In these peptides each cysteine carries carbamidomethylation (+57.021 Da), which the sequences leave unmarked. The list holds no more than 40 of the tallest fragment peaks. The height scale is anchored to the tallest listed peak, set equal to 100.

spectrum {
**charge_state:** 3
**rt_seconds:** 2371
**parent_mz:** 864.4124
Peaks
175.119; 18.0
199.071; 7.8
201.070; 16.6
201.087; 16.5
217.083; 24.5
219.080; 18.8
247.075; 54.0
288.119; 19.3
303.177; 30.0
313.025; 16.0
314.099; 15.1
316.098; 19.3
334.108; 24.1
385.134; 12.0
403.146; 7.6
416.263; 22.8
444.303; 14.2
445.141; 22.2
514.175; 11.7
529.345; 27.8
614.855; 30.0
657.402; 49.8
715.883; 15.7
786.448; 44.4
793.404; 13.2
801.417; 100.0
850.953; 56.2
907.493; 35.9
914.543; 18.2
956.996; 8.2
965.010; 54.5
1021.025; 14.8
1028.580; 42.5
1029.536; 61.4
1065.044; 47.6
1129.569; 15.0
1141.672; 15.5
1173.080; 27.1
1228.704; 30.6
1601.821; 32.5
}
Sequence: MDSEAEDLVGNSDSLNKEQLIQR
How sure: 99%
Alternatives: n/a
Calculated mass: 2590.2181 Da
Precursor mass error: -1.0 ppm
Intensity explained: 90%
Bond coverage: 19 of 22
Residues the ladder does not order: M1-D2, G10-N11, S12-D13
Peak identities: y1 = 175.119 | internal SE-H2O = 199.071 | internal EA = 201.087 | internal SE = 217.083 | a2 = 219.080 | b2 = 247.075 | internal SEA = 288.119 | y2 = 303.177 | b3-H2O = 316.098 | b3 = 334.108 | internal DSEA = 403.146 | y3 = 416.263 | b4-H2O = 445.141 | y4 = 529.345 | y10(2+) = 614.855 | y5 = 657.402 | y12(2+) = 715.883 | y6 = 786.448 | y14(2+) = 801.417 | y15(2+) = 850.953 | y16(2+) = 907.493 | y7 = 914.543 | y17(2+) = 965.010 | y18-NH3(2+) = 1021.025 | y8 = 1028.580 | y18(2+) = 1029.536 | y19(2+) = 1065.044 | y20(2+) = 1129.569 | y9 = 1141.672 | y21(2+) = 1173.080 | y10 = 1228.704 | y14 = 1601.821

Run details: Origin (species): Homo sapiens. The technique used to fragment the peptides was HCD.